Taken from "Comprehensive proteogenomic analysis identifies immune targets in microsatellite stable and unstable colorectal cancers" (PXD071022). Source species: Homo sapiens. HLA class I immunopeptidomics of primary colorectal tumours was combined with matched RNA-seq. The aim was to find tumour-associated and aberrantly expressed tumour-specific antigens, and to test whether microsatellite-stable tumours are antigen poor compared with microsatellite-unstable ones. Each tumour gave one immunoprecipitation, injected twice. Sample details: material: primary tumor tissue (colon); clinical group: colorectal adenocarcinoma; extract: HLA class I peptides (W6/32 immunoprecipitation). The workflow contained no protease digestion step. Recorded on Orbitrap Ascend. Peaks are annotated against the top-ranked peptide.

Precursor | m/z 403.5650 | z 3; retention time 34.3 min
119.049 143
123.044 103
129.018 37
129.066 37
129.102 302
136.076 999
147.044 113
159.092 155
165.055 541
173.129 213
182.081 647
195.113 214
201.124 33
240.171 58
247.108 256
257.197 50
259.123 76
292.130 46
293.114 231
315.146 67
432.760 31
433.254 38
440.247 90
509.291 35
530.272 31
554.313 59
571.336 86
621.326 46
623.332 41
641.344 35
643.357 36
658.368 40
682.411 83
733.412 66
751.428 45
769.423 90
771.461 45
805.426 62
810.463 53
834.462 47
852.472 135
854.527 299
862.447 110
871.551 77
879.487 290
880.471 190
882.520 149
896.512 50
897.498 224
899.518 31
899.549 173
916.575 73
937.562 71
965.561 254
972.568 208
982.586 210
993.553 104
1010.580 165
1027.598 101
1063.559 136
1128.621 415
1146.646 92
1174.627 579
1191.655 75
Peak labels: 129.102 [b2^2] | 136.076 [imm Y] | 159.092 [imm W] | 182.081 [y1] | 240.171 [b2-NH3] | 257.197 [b2] | 292.130 [y2-H2O] | 293.114 [y2-NH3] | 530.272 [int. WQKS] | 554.313 [b4-NH3] | 571.336 [b4] | 621.326 [y5-NH3] | 871.551 [a7] | 882.520 [b7-NH3] | 899.549 [b7] | 1010.580 [b8-NH3] | 1027.598 [b8] | 1063.559 [y8-NH3]
Sequence: KKWQKSLQY (confidence 99%)
Modified residues: none; Formula: C57H89N15O14; Calculated monoisotopic mass: 1207.6713 Da; Mass error: +1.5 ppm; Intensity explained: 37%; Organism: Homo sapiens; Order taken from the database: W3-Q4, K5-L7